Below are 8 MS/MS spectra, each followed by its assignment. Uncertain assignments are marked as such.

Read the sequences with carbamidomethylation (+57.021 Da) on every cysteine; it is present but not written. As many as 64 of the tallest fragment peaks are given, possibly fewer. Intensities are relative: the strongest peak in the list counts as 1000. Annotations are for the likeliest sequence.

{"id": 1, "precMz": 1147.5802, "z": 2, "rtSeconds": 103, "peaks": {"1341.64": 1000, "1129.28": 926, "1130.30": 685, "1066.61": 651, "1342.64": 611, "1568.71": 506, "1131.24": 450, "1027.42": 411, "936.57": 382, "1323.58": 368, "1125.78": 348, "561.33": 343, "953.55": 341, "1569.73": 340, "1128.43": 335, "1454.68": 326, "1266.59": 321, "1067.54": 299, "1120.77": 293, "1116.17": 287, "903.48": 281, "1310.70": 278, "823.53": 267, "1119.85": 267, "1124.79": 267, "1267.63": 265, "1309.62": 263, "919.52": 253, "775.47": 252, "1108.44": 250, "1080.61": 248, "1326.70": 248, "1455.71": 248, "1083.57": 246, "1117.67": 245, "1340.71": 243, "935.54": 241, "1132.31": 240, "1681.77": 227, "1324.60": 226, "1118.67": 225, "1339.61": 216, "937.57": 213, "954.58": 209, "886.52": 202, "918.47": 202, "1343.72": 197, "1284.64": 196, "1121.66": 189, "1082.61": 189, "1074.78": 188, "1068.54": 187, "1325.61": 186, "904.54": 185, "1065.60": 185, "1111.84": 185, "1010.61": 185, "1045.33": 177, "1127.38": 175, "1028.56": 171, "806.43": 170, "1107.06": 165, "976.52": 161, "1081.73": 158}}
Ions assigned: 561.33 -> y5 | 775.47 -> y7 +DV | 903.48 -> y8 +Q | 1066.61 -> y9 +Y | 1284.64 -> y10 +W(diox) | 1341.64 -> y11 +G | 1454.68 -> y12 +L | 1568.71 -> y13 +N | 1681.77 -> y14 +L | 953.55 -> b9 | 1010.61 -> b10 +G | 886.52 -> y8-NH3 | 823.53 -> b8-NH3 | 935.54 -> b9-H2O | 936.57 -> b9-NH3 | 904.54 -> y8 isotope | 937.57 -> b9-NH3 isotope | 954.58 -> b9 isotope | 1067.54 -> y9 isotope | 1342.64 -> y11 isotope | 1455.71 -> y12 isotope | 1569.73 -> y13 isotope
Possible sequences:
#1 LTGNNLLNLGW(diox)YQDVSDVLK 90%
Formula: C102H160N26O34
Precursor error: -5.7 ppm
Explained intensity: 40%
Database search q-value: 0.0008

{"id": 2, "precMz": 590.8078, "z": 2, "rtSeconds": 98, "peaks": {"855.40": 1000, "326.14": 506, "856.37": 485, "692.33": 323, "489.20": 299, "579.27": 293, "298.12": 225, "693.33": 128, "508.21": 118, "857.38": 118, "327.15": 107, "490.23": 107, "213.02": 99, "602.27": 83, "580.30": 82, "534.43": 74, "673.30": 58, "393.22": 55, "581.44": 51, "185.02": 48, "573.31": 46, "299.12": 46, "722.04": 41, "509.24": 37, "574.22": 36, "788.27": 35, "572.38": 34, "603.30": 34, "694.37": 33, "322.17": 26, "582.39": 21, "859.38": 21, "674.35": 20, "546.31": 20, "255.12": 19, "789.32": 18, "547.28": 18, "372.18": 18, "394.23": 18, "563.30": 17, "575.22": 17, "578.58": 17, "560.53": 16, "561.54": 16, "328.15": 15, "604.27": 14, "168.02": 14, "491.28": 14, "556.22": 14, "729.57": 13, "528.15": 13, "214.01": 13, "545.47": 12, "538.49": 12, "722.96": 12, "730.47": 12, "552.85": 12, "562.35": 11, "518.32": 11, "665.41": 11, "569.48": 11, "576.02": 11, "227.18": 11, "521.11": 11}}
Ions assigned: 322.17 -> y2 +FR | 393.22 -> y3 +A | 508.21 -> y4 +D | 579.27 -> y5 +A | 692.33 -> y6 +I | 855.40 -> y7 +Y | 326.14 -> b2 +(+26)-IW | 489.20 -> b3 +Y | 602.27 -> b4 +I | 673.30 -> b5 +A | 788.27 -> b6 +D | 859.38 -> b7 +A | 298.12 -> a2 | 394.23 -> y3 isotope | 509.24 -> y4 isotope | 580.30 -> y5 isotope | 603.30 -> b4 isotope | 693.33 -> y6 isotope | 789.32 -> b6 isotope | 856.37 -> y7 isotope
Possible sequences:
#1 (+26)-IWYIADAFR 90%
Precursor error: -5.6 ppm
Explained intensity: 75%
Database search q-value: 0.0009

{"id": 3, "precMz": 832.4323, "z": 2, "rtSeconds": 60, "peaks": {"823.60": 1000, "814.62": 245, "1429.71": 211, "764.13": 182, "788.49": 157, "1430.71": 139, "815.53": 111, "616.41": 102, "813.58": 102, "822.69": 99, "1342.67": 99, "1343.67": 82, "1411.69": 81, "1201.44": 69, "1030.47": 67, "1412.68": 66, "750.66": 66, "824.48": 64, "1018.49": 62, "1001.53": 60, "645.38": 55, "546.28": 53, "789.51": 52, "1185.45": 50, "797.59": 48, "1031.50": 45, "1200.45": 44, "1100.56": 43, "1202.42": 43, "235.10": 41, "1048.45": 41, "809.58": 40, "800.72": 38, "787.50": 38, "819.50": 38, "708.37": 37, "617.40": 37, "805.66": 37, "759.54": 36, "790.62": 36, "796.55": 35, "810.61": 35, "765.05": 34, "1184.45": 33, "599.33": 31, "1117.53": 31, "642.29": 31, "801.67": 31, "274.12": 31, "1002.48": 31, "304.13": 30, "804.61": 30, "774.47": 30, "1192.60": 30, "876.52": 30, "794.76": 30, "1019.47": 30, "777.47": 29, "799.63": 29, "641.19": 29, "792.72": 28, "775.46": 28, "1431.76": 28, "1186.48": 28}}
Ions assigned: 616.41 -> y5 | 788.49 -> y7 +GD | 1001.53 -> y9 +NV | 1100.56 -> y10 +V | 1342.67 -> y12 +EI | 1429.71 -> y13 +S | 764.13 -> y14(2+) +P | 235.10 -> b2 +HP | 777.47 -> b7 | 876.52 -> b8 +V | 1048.45 -> b10 +GD | 599.33 -> y5-NH3 | 1411.69 -> y13-H2O | 304.13 -> b3-H2O | 546.28 -> b5-H2O | 645.38 -> b6-H2O | 1030.47 -> b10-H2O | 823.60 -> p-H2O(2+) | 617.40 -> y5 isotope | 789.51 -> y7 isotope | 1002.48 -> y9 isotope | 1343.67 -> y12 isotope | 1430.71 -> y13 isotope
Possible sequences:
#1 HPSEIVNVGDE(me)INVK 85%
#2 another sequence or form 15%
Formula: C72H118N20O25
Precursor error: -4.6 ppm
Explained intensity: 57%
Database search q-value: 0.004

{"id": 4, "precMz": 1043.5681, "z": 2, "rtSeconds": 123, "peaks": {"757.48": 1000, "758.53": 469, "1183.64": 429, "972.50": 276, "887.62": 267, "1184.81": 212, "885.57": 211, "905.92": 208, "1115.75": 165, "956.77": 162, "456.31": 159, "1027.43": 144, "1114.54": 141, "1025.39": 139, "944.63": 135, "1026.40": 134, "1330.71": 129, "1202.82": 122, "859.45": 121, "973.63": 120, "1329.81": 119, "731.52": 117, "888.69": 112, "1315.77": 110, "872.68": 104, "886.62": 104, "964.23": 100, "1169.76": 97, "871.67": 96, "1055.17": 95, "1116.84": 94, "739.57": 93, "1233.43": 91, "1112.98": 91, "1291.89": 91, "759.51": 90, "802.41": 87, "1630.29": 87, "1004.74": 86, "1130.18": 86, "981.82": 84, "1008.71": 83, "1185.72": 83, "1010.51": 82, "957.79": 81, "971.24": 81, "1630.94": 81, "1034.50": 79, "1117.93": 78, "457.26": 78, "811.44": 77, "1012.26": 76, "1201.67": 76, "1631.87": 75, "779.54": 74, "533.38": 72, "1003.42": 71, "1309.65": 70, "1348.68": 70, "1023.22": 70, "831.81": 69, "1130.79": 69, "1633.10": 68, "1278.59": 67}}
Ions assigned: 456.31 -> y4 | 757.48 -> y7 +PGF | 885.57 -> y8 +Q | 1114.54 -> y11 +ASA | 731.52 -> b6 | 802.41 -> b7 +A | 859.45 -> b8 +G | 972.50 -> b9 +L | 1130.79 -> b11 +AS | 1201.67 -> b12 +A | 1329.81 -> b13 +Q | 1630.94 -> b16 +PGF | 739.57 -> y7-H2O | 1183.64 -> b12-H2O | 944.63 -> a9 | 1034.50 -> p-H2O(2+) | 758.53 -> y7 isotope | 886.62 -> y8 isotope | 973.63 -> b9 isotope | 1184.81 -> b12-H2O isotope | 1631.87 -> b16 isotope
Possible sequences:
#1 (ac)-IFSDLLAGLASAQPGFPLAR 40%
#2 another sequence or form 60%

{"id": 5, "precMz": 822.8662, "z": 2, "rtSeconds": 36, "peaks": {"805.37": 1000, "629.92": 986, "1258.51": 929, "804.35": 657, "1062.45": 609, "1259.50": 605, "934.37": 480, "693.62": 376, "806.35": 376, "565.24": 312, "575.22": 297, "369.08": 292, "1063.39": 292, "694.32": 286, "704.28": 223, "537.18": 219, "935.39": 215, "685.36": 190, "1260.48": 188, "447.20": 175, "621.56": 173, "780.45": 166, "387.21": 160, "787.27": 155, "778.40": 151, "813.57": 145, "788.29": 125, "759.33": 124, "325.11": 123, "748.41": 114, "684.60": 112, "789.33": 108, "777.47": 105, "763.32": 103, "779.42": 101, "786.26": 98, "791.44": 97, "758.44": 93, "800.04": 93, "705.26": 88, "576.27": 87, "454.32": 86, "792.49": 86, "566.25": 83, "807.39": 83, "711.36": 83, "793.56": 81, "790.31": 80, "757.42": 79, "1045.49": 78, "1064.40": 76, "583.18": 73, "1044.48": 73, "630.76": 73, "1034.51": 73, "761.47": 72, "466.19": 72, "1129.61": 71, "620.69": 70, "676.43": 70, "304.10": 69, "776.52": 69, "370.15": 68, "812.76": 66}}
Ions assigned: 304.10 -> y2 +ER | 447.20 -> y3 +E(me) | 575.22 -> y4 +Q | 704.28 -> y5 +E | 805.37 -> y6 +T | 934.37 -> y7 +E | 1062.45 -> y8 +Q | 1258.51 -> y10 +PV | 629.92 -> y10(2+) | 693.62 -> y11(2+) +Q | 758.44 -> y12(2+) +E | 387.21 -> b3 +EEQ | 583.18 -> b5 +PV | 711.36 -> b6 +Q | 1044.48 -> y8-H2O | 1045.49 -> y8-NH3 | 620.69 -> y10-H2O(2+) | 369.08 -> b3-H2O | 466.19 -> b4-H2O | 565.24 -> b5-H2O | 694.32 -> b6-NH3 | 576.27 -> y4 isotope | 705.26 -> y5 isotope | 806.35 -> y6 isotope | 935.39 -> y7 isotope | 1063.39 -> y8 isotope | 1259.50 -> y10 isotope
Possible sequences:
#1 EEQPVQETEQE(me)ER 70%
#2 EEQPVQETEQEE(me)R 15%
The site of the modification is ambiguous.

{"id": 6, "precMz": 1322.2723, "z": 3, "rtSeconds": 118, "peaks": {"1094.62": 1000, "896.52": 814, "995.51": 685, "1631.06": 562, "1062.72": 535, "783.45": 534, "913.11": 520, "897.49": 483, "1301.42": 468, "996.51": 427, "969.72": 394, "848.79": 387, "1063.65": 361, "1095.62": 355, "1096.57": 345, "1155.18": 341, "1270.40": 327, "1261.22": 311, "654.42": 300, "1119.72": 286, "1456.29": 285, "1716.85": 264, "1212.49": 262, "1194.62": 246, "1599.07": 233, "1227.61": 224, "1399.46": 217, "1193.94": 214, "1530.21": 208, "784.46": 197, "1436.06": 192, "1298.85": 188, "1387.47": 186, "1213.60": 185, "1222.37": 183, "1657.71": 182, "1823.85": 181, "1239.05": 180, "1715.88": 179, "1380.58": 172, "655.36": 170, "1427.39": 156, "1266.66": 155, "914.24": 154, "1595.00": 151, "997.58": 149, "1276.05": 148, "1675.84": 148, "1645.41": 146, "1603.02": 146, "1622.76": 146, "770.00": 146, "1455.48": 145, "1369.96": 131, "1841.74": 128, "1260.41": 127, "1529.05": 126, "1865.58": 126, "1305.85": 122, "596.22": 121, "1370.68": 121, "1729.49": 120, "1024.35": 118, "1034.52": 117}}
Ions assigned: 654.42 -> y5 | 783.45 -> y6 +E | 896.52 -> y7 +L | 995.51 -> y8 +V | 1094.62 -> y9 +V | 1595.00 -> y15 | 848.79 -> y16(2+) +T | 969.72 -> y18(2+) +LE | 1062.72 -> y20(2+) +GE | 1212.49 -> y23(2+) +DAL | 1369.96 -> y26(2+) +SLD | 1455.48 -> y29(2+) +GGG | 1631.06 -> y32(2+) +GM(diox)M | 1715.88 -> y34(2+) +GL | 1222.37 -> y36(3+) +SM(ox) | 1227.61 -> b13 | 1657.71 -> b17 | 1841.74 -> b19 +AL | 1436.06 -> b30(2+) | 1823.85 -> b19-H2O or y36-H2O(2+) | 655.36 -> y5 isotope | 784.46 -> y6 isotope | 897.49 -> y7 isotope | 996.51 -> y8 isotope | 1095.62 -> y9 isotope
Possible sequences:
#1 SVNSM(ox)GLGM(diox)MGGGSLDDALGELETGSADAVVVLENDLHR 20%
#2 SVNSM(ox)GLGMM(diox)GGGSLDDALGELETGSADAVVVLENDLHR 20%
#3 another sequence or form 60%
The site of the modification is ambiguous.

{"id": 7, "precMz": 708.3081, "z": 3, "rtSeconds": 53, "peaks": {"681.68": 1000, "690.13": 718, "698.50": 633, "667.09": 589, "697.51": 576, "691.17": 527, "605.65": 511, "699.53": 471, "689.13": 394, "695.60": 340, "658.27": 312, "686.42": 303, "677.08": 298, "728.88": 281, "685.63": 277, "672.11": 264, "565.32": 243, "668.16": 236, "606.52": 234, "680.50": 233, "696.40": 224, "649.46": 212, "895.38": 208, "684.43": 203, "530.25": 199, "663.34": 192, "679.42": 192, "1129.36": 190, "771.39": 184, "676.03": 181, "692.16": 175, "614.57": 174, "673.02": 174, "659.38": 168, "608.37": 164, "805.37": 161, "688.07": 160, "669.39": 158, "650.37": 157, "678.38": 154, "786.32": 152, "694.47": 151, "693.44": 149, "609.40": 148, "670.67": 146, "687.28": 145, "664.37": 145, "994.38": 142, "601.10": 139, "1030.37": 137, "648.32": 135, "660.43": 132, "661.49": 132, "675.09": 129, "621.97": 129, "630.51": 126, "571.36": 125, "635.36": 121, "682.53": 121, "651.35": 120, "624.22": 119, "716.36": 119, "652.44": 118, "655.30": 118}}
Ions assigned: 667.09 -> y5 | 895.38 -> y7 +DL | 994.38 -> y8 +V | 530.25 -> b5 | 658.27 -> b6 +Q | 786.32 -> b8 +GA | 1030.37 -> b10 +DE | 1129.36 -> b11 +V | 565.32 -> b11(2+) | 728.88 -> b14(2+) +VDL | 659.38 -> b6 isotope | 668.16 -> y5 isotope
Possible sequences:
#1 SEQNAQGADEVVDLNNEM(diox)K 35%
#2 another sequence or form 65%

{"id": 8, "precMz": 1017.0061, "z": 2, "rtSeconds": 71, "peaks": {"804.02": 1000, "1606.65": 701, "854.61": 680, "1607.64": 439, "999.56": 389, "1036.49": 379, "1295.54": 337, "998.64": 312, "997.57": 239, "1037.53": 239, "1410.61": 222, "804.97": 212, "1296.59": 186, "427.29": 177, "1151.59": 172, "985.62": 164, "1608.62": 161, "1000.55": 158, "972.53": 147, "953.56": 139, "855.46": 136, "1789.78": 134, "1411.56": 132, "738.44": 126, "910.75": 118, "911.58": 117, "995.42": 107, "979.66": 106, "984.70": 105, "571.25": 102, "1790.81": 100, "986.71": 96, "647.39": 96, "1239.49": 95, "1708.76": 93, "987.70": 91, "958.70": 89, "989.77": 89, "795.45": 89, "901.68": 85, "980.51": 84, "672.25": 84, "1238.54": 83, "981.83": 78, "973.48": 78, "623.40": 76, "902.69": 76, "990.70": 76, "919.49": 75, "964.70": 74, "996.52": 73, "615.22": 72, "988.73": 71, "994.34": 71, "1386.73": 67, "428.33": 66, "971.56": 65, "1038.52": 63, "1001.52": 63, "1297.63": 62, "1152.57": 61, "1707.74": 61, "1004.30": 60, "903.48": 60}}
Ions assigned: 647.39 -> y5 | 1036.49 -> y8 +PYE | 1151.59 -> y9 +D | 1238.54 -> y10 +S | 1295.54 -> y11 +G | 1410.61 -> y12 +D | 1606.65 -> y14 +PV | 804.02 -> y14(2+) | 1707.74 -> y15 +T | 854.61 -> y15(2+) | 427.29 -> b4 | 623.40 -> b6 +PV | 738.44 -> b7 +D | 795.45 -> b8 +G | 997.57 -> b10 +SD | 1386.73 -> b13 +PYE | 1789.78 -> b16 +E(me)M(ox)I | 428.33 -> b4 isotope | 1037.53 -> y8 isotope | 1152.57 -> y9 isotope | 1296.59 -> y11 isotope | 1411.56 -> y12 isotope | 1607.64 -> y14 isotope | 1790.81 -> b16 isotope
Possible sequences:
#1 LVITPVDGSDPYEE(me)M(ox)IPK 85%
#2 another sequence or form 15%
Formula: C91H145N19O31S
Precursor error: -4.8 ppm
Explained intensity: 57%
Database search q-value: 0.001

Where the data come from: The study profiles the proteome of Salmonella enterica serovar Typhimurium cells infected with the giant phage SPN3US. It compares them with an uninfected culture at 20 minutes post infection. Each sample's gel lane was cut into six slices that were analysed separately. Digestion was done with trypsin. Spectrometer: LTQ Orbitrap Velos. MS2 resolution: low (0.5 m/z tolerance).